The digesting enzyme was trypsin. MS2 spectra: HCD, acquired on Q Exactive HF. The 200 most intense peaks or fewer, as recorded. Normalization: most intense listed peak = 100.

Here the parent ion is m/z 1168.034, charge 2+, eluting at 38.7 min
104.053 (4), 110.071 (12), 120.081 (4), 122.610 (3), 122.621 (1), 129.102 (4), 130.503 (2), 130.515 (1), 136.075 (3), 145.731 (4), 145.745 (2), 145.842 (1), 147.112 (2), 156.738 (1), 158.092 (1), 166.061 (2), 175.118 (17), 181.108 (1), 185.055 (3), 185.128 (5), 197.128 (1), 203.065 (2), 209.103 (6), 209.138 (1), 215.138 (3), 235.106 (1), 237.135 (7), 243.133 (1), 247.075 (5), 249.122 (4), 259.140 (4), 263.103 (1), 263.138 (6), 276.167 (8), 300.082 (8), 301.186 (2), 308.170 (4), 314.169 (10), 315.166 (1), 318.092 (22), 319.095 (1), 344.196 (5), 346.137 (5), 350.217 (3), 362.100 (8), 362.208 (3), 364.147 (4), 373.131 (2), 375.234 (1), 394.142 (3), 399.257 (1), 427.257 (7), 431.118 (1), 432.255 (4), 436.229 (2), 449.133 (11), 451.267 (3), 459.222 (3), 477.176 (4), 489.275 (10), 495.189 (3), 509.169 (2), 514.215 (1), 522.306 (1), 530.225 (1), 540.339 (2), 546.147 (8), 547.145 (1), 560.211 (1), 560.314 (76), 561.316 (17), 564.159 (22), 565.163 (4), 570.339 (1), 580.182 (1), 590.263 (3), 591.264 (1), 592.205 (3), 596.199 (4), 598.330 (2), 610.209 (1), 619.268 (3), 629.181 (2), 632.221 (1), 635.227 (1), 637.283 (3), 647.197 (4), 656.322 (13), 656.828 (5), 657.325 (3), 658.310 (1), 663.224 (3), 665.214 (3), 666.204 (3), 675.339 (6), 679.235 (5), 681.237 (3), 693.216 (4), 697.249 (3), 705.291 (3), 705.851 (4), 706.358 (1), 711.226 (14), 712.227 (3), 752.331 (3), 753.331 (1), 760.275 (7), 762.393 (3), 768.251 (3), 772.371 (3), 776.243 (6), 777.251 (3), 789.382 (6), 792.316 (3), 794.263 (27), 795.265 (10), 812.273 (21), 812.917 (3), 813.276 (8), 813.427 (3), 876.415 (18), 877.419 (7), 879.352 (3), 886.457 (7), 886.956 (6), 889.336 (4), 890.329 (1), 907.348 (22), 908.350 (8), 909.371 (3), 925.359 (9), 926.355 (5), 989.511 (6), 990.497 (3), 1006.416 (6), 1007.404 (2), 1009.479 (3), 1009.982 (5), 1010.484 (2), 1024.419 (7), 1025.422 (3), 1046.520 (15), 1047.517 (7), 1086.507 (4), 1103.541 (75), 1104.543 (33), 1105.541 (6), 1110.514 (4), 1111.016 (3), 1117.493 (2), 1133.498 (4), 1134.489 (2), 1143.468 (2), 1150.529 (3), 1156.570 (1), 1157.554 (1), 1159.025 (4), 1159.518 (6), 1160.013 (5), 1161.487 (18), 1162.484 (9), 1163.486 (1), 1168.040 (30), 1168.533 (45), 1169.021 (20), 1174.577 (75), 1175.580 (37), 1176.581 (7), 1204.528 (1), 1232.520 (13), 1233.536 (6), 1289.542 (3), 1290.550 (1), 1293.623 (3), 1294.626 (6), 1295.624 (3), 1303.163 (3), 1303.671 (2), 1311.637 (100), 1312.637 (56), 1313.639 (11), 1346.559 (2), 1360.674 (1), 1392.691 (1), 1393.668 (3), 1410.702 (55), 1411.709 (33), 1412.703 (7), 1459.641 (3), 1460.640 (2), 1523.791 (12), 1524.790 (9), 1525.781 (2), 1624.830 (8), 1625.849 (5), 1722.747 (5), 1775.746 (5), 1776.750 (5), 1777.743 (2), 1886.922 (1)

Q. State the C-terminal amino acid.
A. Arginine [R].

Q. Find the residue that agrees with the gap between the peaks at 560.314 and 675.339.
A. Between the peaks lies a gap of 115.025, matching aspartate (D), for which the residue mass is 115.027.

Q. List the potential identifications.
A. DSDMDFTIVHAGGLSNDAGGVTR
How sure: very strong

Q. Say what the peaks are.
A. 1311.637 -> y14, 560.314 -> y6, 1103.541 -> y12, 1174.577 -> y13, 1312.637 -> y14 M+1, 1410.702 -> y15, 1175.580 -> y13 M+1, 1104.543 -> y12 M+1, 1411.709 -> y15 M+1, 794.263 -> b7-H2O, 318.092 -> b3, 564.159 -> b5, 907.348 -> b8-H2O, 812.273 -> b7, 1161.487 -> b10, 876.415 -> y9, 175.118 -> y1, 561.316 -> y6 M+1, 1046.520 -> y11, 711.226 -> b6, 656.322 -> y14++, 1232.520 -> b11, 1523.791 -> y16, 110.071 -> immonium H, 449.133 -> b4, 1313.639 -> y14 M+2, 489.275 -> y5, 795.265 -> b7-H2O M+1, 1524.790 -> y16 M+1, 925.359 -> b8, 1162.484 -> b10 M+1, 1624.830 -> y17, 908.350 -> b8-H2O M+1, 300.082 -> b3-H2O, 276.167 -> y2, 546.147 -> b5-H2O, 813.276 -> b7 M+1, 362.100 -> internal DMD, 877.419 -> y9 M+1, 237.135 -> internal VH, 1047.517 -> y11 M+1, 1412.703 -> y15 M+2, 1176.581 -> y13 M+2, 1024.419 -> b9, 886.457 -> y18++, 789.382 -> y8, 1105.541 -> y12 M+2, 209.103 -> internal HA, 886.956 -> y18++ M+1, 1159.518 -> precursor-NH3++, 675.339 -> y7, 1006.416 -> b9-H2O, 1160.013 -> precursor-NH3++ M+1, 926.355 -> b8 M+1, 1775.746 -> b17, 344.196 -> internal FTI-H2O, 346.137 -> internal DFT-H2O, 656.828 -> y14++ M+1, 247.075 -> internal DM, 1776.750 -> b17 M+1, 1009.982 -> y20++ M+1, 364.147 -> internal DFT, 308.170 -> internal VHA, 1110.514 -> y22++, 705.851 -> y15++, 1086.507 -> y12-NH3, 120.081 -> immonium F, 259.140 -> y2-NH3, 693.216 -> b6-H2O, 1159.025 -> precursor-H2O++, 104.053 -> immonium M, 249.122 -> internal FT, 565.163 -> b5 M+1, 432.255 -> y4, 215.138 -> internal TI, 394.142 -> internal MDF, 1111.016 -> y22++ M+1, 1025.422 -> b9 M+1, 1393.668 -> y15-NH3, 1459.641 -> b14, 362.208 -> internal FTI, 451.267 -> internal TIVH, 762.393 -> y16++, 350.217 -> internal IVH, 657.325 -> y14++ M+2, 185.055 -> b2-H2O, 1289.542 -> b12, 495.189 -> internal MDFT, 1009.479 -> y20++, 1293.623 -> y14-H2O, 712.227 -> b6 M+1, 812.917 -> y17++, 1346.559 -> b13, 1143.468 -> b10-H2O, 203.065 -> b2, 1777.743 -> b17 M+2, 509.169 -> internal DMDF, 1010.484 -> y20++ M+2, 1525.781 -> y16 M+2, 1460.640 -> b14 M+1, 431.118 -> b4-H2O, 235.106 -> internal DF-CO, 197.128 -> internal TI-H2O, 1163.486 -> b10 M+2, 319.095 -> b3 M+1, 547.145 -> b5-H2O M+1, 1204.528 -> a11, 1886.922 -> y19, 1156.570 -> y13-H2O, 658.310 -> y7-NH3, 706.358 -> y15++ M+1, 158.092 -> y1-NH3, 315.166 -> internal LSN, 375.234 -> y3, 263.103 -> internal DF, 1392.691 -> y15-H2O, 181.108 -> internal HA-CO, 1290.550 -> b12 M+1, 209.138 -> internal VH-CO, 1157.554 -> y13-NH3

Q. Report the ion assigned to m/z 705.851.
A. That's y15++ at m/z 705.851, in other words the last 15 residues (VHAGGLSNDAGGVTR), charge 2+.

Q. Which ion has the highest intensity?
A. m/z: 1311.637 | Ion: y14 | Description: the last 14 residues (HAGGLSNDAGGVTR), charge 1+